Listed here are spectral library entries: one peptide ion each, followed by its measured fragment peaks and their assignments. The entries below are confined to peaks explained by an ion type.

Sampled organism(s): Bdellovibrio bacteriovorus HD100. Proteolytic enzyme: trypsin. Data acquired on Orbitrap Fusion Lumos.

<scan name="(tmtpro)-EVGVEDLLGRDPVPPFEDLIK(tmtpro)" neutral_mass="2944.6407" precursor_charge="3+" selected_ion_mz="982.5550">
<mz>1684.921 1683.920 1655.931 1487.795 1459.855 1458.853 1262.728 1248.677 1248.164 1159.655 1135.584 1135.085 1046.568 1007.588 1007.088 976.885 933.481 921.548 842.461 818.460 792.517 744.405 699.337 689.411 686.893 677.488 631.867 590.347 586.249 564.404 533.325 451.320 434.256 305.213</mz>
<intensity>30 23 23 27 25 24 100 31 15 17 68 27 18 37 16 11 41 11 69 12 18 61 13 24 16 49 51 19 38 34 19 58 50 18</intensity>
<ann>"b(13) iso1" "b(13)" "a(13)" "b(11)" "y(10) iso1" "y(10)" "y(8)" "b(20)++ iso1" "b(20)++" "b(8)" "b(18)++ iso1" "b(18)++" "b(7)" "y(15)++ iso1" "y(15)++" "parent-NH3+++" "b(6)" "y(5)" "b(13)++" "b(5)" "y(4)" "b(11)++" "internal PPFEDL" "b(4)" "b(10)++" "y(3)" "y(8)++" "b(3)" "internal PPFED" "y(2)" "b(2)" "y(1)" "b(1)" "intact tag"</ann>
</scan>
Confidence: 99%

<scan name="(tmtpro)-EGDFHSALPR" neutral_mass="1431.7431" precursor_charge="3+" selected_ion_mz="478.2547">
<mz>999.498 981.492 942.476 827.451 809.442 753.373 725.379 680.382 606.304 543.323 525.313 524.755 515.748 500.254 491.281 489.236 480.229 472.251 456.292 445.719 434.257 405.224 385.255 368.228 340.695 331.689 305.214 285.134 272.171 257.139 255.145 225.097 175.119 120.080 110.071</mz>
<intensity>10 1 2 7 2 35 13 16 84 100 5 2 4 1 4 5 6 6 26 8 7 6 6 3 18 12 2 11 13 5 27 3 7 11 55</intensity>
<ann>"y(9)" "y(9)-H2O" "y(8)" "y(7)" "y(7)-H2O" "b(4)" "a(4)" "y(6)" "b(3)" "y(5)" "y(5)-H2O" "b(7)++" "b(7)-H2O++" "y(9)++" "b(2)" "b(6)++" "b(6)-H2O++" "parent-H2O+++" "y(4)" "b(5)++" "b(1)" "y(7)-H2O++" "y(3)" "y(3)-NH3" "y(6)++" "y(6)-H2O++" "intact tag" "internal FH" "y(2)" "internal FH-CO" "y(2)-NH3" "internal HS" "y(1)" "imm F" "imm H"</ann>
</scan>
Confidence: 99%

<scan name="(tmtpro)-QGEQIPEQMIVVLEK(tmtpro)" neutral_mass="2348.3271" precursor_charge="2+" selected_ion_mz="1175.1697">
<mz>1490.866 1489.856 860.475 832.485 792.513 747.392 693.448 619.340 599.288 580.364 451.319 433.273</mz>
<intensity>44 24 91 38 27 100 37 18 11 21 34 22</intensity>
<ann>"y(10) iso1" "y(10)" "b(5)" "a(5)" "y(4)" "b(4)" "y(3)" "b(3)" "internal PEQMI" "y(2)" "y(1)" "b(1)"</ann>
</scan>
Confidence: 99%

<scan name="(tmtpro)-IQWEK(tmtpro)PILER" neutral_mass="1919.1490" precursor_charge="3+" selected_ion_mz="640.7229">
<mz>1502.869 1485.849 1374.804 1188.730 1059.688 751.934 743.425 742.930 732.439 647.395 627.381 546.356 530.345 418.298 417.245 390.304 305.214</mz>
<intensity>31 13 34 26 22 51 23 17 25 98 89 68 48 100 16 23 75</intensity>
<ann>"y(9)" "y(9)-NH3" "y(8)" "y(7)" "y(6)" "y(9)++" "y(9)-NH3++" "y(9)-H2O++" "b(3)" "b(5)++" "y(5)" "b(2)" "y(6)++" "b(1)" "y(3)" "a(1)" "intact tag"</ann>
</scan>
Confidence: 99%